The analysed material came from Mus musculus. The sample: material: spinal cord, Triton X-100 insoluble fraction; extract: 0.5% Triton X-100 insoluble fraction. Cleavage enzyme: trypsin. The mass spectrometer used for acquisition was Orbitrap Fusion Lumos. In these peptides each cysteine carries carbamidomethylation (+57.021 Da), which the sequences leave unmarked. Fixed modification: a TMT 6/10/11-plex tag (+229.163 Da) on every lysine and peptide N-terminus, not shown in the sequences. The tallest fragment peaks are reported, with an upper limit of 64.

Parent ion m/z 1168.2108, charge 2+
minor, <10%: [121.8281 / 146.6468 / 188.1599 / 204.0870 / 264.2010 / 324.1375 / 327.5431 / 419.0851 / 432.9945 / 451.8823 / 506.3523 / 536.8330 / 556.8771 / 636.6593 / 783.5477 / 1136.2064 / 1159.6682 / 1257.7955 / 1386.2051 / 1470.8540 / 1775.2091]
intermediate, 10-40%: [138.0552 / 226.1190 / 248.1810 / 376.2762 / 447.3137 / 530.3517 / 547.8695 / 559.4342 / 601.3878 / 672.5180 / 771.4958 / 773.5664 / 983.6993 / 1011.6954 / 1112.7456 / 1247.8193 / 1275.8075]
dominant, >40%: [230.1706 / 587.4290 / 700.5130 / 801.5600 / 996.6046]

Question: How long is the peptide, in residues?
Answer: Number of residues: 15.

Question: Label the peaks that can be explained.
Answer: 376.2762: y1, 447.3137: y2, 587.4290: b1, 700.5130: b2, 801.5600: b3, 1011.6954: b5, 1112.7456: b6, 1275.8075: b7, 530.3517: y3-CH4SO, 601.3878: y4-CH4SO, 771.4958: y6-CH4SO, 996.6046: y8-CH4SO, 1159.6682: y9-CH4SO, 1470.8540: y12-CH4SO, 783.5477: b3-H2O, 1257.7955: b7-H2O, 559.4342: a1, 672.5180: a2, 773.5664: a3, 983.6993: a5, 1247.8193: a7, 1136.2064: precursor-CH4SO++, 226.1190: int PQ, 230.1706: cleaved tag

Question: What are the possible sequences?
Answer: KLTPITYPQGLAM(ox)AK
Est. probability: 99%

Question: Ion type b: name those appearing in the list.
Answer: b1, b2, b3, b5, b6 and b7.

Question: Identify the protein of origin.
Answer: Ras-related C3 botulinum toxin substrate 1 (Rac1, P63001), residues 133 to 147.

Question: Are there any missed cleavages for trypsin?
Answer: Yes, 1: after K1.